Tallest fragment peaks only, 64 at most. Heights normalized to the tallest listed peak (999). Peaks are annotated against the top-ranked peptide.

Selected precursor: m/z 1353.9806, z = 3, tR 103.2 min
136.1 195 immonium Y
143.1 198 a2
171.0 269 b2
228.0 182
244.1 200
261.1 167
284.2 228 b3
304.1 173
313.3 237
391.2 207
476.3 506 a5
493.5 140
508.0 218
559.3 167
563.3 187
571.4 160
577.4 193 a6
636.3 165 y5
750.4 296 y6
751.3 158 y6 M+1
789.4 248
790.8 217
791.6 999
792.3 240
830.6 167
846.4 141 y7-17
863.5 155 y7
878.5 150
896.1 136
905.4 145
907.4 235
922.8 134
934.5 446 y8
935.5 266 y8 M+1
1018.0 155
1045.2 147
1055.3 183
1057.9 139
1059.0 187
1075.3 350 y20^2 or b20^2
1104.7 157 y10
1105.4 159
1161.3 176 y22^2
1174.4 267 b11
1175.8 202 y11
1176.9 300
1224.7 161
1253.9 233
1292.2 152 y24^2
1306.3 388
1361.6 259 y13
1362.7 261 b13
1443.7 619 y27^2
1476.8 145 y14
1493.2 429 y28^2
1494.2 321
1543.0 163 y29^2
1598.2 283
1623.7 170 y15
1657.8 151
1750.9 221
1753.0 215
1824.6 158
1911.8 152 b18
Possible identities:
1. GILGYTQDQVVSTDFN(deam)GDTHSSIFDADAGIALNENFVK, 70%
2. something else, 30%
Neutral mass: 4058.920 Da

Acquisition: Sample source (organism): Xenopus laevis. The sample: material: egg extract; extract: biotinylated H3.3 N-terminal tail peptide pull-down, streptavidin beads. Enzyme used for proteolysis: trypsin. Which instrument and fragmentation? Orbitrap Fusion and HCD. Fragment tolerance: 0.5 m/z.